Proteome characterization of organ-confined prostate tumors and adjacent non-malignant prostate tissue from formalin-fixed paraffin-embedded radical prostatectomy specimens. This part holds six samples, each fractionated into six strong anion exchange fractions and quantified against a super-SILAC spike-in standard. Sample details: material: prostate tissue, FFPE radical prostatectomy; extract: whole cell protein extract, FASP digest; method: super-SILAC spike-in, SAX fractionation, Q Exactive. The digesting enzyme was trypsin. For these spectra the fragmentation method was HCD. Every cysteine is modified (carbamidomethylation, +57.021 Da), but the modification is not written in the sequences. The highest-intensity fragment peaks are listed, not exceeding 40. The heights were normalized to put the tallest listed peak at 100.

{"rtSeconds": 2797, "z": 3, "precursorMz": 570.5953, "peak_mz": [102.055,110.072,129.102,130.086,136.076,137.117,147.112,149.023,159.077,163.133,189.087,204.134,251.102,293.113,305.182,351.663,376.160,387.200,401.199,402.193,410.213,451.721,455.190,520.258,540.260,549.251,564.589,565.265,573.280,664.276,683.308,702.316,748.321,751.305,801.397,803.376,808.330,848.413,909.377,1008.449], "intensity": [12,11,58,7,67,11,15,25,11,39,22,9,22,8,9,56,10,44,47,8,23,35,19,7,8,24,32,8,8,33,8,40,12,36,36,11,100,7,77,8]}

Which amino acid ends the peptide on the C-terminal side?
K (lysine).

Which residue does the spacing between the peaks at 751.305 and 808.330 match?
Observed 57.025, residue mass 57.021, matched to glycine (G).

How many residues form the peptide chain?
Its length is 16 residues.

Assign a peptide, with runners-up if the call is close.
SKGHYEVTGSDDETGK (0.99)

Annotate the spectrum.
102.055 (E immonium) | 110.072 (H immonium) | 129.102 (y1-H2O) | 130.086 (y1-NH3) | 136.076 (Y immonium) | 147.112 (y1) | 159.077 (internal-TG) | 204.134 (y2) | 293.113 (internal-YE) | 305.182 (y3) | 351.663 (b6++) | 376.160 (y7++) | 401.199 (b7++) | 410.213 (b4) | 451.721 (b8++) | 455.190 (y9++) | 549.251 (y5) | 564.589 (precursor-H2O+++) | 573.280 (b5) | 664.276 (y6) | 702.316 (b6) | 751.305 (y7) | 801.397 (b7) | 808.330 (y8) | 909.377 (y9) | 1008.449 (y10)

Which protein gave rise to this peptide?
Neuroblast differentiation-associated protein AHNAK (AHNAK, Q09666), residues 5832 to 5847.

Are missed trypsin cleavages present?
1; cleavage was missed after K2.

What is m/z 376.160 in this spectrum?
At m/z 376.160: y7++, corresponding to the last 7 residues (SDDETGK), charge 2+.